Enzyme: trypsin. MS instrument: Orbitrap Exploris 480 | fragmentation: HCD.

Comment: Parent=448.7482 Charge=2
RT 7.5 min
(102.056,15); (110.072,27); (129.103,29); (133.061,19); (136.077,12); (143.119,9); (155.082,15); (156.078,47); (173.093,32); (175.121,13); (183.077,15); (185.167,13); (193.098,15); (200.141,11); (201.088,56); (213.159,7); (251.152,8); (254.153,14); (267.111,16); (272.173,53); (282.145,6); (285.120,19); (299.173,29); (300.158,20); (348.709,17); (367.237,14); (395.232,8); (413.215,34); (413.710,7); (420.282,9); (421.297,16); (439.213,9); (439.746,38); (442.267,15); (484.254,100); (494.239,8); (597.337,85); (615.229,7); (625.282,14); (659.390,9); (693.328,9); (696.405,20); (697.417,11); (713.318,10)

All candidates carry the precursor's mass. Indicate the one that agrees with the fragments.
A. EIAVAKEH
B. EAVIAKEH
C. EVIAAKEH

B; EAVIAKEH. Matching b and y ions: 4 for A, 10 for B and 4 for C.

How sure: firm
Fragment ions: y4 at 484.254 | y5 at 597.337 | b2 at 201.088 | y1 at 156.078 | p-H2O++ at 439.746 | y3 at 413.215 | a2 at 173.093 | y5++ at 299.173 | imm H at 110.072 | y6 at 696.405 | b3 at 300.158 | y2 at 285.120 | y6++ at 348.709 | y2-H2O at 267.111 | b2-H2O at 183.077 | IAKE internal at 442.267 | a1 at 102.056 | VI-CO internal at 185.167 | AK internal at 200.141 | b4-H2O at 395.232 | VI internal at 213.159 | b3-H2O at 282.145